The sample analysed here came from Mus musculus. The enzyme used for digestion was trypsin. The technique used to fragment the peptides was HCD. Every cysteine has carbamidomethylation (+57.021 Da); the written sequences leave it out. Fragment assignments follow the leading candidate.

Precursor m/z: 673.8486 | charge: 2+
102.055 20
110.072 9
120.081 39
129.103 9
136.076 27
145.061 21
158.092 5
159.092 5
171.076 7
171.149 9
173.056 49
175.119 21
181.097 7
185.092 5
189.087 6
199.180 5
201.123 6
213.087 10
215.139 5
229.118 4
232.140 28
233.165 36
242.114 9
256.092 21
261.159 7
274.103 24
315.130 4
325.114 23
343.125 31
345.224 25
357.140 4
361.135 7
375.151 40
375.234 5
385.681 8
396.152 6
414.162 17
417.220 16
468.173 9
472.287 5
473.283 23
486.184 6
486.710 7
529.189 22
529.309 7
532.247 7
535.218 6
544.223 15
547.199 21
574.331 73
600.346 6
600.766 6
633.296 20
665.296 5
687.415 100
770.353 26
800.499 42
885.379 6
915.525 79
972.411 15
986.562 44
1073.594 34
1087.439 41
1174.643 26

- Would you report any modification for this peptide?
  Yes, the peptide is modified: carbamylation on the N-terminus.

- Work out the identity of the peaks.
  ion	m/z
y6	687.415
y8	915.525
y5	574.331
b1	173.056
y9	986.562
y7	800.499
internal TSAD	375.151
y10	1073.594
b3-H2O	343.125
y2	232.140
y11	1174.643
y3	345.224
b2	274.103
y4	473.283
b5-H2O	529.189
y1	175.119
a1	145.061
b2-H2O	256.092
b5	547.199
imm(E)	102.055
b4-H2O	414.162
internal TS-H2O	171.076
b3	361.135
internal DI-CO	201.123
internal TS	189.087
internal LT	215.139
y1-NH3	158.092
internal DI	229.118

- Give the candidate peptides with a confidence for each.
  1. (+43.01)-ETSADILTQIGR, probable

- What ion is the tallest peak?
  The ion at m/z 687.415 is y6, corresponding to the last 6 residues (LTQIGR), charge 1+.

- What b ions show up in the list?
  b1, b2, b3 and b5.

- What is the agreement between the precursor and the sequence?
  The mass error is -0.8 ppm, as the calculated m/z is 673.8492.

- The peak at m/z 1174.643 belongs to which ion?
  The ion y11 gives the peak at m/z 1174.643; it corresponds to the last 11 residues (TSADILTQIGR), charge 1+.